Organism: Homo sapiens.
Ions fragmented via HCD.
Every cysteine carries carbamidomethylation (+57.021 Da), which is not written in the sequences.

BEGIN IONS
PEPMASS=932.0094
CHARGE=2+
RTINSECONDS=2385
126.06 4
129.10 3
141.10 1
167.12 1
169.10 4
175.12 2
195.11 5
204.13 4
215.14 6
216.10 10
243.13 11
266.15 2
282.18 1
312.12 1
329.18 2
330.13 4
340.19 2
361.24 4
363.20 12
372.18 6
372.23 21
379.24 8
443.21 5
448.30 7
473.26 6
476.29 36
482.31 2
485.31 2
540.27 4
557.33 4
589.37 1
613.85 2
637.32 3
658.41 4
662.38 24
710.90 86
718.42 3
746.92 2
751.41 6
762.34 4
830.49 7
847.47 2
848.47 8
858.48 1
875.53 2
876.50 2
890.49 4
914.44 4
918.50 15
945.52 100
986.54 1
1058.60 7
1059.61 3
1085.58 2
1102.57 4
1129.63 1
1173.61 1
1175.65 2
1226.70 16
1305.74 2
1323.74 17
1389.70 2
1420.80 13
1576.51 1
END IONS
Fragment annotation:
141.10 → int(AP-CO)
167.12 → int(PP-CO)
169.10 → int(AP)
195.11 → int(PP)
215.14 → a2
243.13 → b2
266.15 → int(APP)
282.18 → int(PAL)
312.12 → int(EEA-H2O)
330.13 → int(EEA)
363.20 → int(APPP)
372.18 → b3
379.24 → int(PPAL)
443.21 → b4
473.26 → y9(2+)
476.29 → int(PPPAL)
540.27 → b5
613.85 → y12(2+)
637.32 → b6
662.38 → y13(2+)
710.90 → y14(2+)
751.41 → y7
848.47 → y8
918.50 → b9
945.52 → y9
1058.60 → y10
1129.63 → y11
1226.70 → y12
1305.74 → y13-H2O
1323.74 → y13
1420.80 → y14
Shortlist:
  LEEAPPPALPPPPRPVAD - 99%
Modifications: none | Error: +5.6 ppm | Neutral mass: 1862.004 Da | Stretches of unproven order: L1-E2, P12-D18